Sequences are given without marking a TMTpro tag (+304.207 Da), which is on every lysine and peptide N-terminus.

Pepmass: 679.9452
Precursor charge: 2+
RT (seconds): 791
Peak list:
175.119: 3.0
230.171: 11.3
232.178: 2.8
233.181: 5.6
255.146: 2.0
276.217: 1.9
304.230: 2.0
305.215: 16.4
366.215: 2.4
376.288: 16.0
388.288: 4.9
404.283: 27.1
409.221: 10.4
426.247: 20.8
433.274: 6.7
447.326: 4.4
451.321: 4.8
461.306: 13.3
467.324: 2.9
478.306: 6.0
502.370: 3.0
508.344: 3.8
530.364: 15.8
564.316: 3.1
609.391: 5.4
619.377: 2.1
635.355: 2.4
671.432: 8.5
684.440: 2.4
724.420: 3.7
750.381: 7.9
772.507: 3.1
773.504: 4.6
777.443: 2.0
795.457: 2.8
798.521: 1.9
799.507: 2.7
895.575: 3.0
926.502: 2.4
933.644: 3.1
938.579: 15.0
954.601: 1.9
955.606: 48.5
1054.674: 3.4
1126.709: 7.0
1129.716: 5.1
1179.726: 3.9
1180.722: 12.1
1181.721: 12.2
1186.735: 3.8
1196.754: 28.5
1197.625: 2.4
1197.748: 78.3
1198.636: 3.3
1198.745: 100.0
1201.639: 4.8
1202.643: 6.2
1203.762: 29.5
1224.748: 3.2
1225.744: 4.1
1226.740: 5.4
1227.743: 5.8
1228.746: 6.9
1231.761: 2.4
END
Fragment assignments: 175.119: y1 +R; 426.247: y4 +PGP; 955.606: y6 +PK; 478.306: y6++; 404.283: b1 +V; 933.644: b3 +PK; 255.146: y2-NH3; 409.221: y4-NH3; 938.579: y6-NH3; 376.288: a1; 671.432: parent-NH3++; 684.440: PKPG internal; 305.215: tag ion
Best candidate: VPKPGPR, 0.45
Measured neutral mass: 1357.876 Da

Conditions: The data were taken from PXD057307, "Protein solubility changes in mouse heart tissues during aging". The sample is from Mus musculus. Sample conditions: material: heart tissue; fraction: 31. The proteins underwent trypsin digestion. Acquisition: HCD on Q Exactive HF.